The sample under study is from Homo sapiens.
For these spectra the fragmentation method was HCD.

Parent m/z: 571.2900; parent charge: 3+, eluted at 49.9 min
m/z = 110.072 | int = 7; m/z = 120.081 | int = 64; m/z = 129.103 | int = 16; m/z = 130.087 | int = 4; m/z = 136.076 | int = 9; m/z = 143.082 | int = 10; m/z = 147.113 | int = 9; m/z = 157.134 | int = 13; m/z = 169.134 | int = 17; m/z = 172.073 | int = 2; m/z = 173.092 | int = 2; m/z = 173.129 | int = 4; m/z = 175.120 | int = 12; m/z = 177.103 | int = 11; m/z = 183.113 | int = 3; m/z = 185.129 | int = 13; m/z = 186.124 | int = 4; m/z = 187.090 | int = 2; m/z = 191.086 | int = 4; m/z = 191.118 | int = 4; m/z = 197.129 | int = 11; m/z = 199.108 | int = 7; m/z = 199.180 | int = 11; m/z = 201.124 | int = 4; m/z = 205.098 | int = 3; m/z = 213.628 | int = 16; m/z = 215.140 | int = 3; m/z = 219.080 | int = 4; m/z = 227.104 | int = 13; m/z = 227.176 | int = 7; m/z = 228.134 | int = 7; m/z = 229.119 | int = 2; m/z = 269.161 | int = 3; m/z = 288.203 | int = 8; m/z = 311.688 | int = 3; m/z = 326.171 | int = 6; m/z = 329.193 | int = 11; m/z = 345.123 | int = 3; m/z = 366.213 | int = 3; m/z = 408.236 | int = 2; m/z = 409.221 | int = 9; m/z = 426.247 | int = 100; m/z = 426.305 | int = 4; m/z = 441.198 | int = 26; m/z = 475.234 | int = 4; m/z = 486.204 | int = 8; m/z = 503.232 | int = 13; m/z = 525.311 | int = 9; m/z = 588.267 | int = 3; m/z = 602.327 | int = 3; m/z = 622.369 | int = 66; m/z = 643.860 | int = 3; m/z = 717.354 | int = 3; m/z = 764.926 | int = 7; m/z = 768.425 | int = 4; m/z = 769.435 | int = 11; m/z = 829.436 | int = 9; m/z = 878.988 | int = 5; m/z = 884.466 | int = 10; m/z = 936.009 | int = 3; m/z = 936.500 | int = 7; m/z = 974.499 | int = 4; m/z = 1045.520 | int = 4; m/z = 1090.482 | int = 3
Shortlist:
1. SMGNLPEVDFPVPPGR [99%]
Modified residues: none; Molecular formula: C76H118N20O23S; Calculated mass: 1710.8399 Da; Error: +4.8 ppm; Source protein: POC1 centriolar protein homolog A (POC1A, Q8NBT0); Protein positions: 323-338; Measured neutral mass: 1710.848 Da; Residues the ladder does not order: S1-M2, G3-L5, P6-V8, P14-G15
Marked peaks:
120.081 → immonium F
169.134 → PV-CO internal
172.073 → GN internal
175.120 → y1
191.086 → a2
197.129 → PV internal
199.108 → PE-CO internal
201.124 → EV-CO internal
213.628 → y4++
219.080 → b2
227.104 → PE internal
228.134 → NL internal
229.119 → EV internal
311.688 → y6++
326.171 → PEV internal
329.193 → y3
408.236 → y4-H2O
409.221 → y4-NH3
426.247 → y4
441.198 → PEVD internal
475.234 → a5
486.204 → b5-NH3
503.232 → b5
525.311 → y5
588.267 → PEVDF internal
622.369 → y6
769.435 → y7
884.466 → y8
1090.482 → b10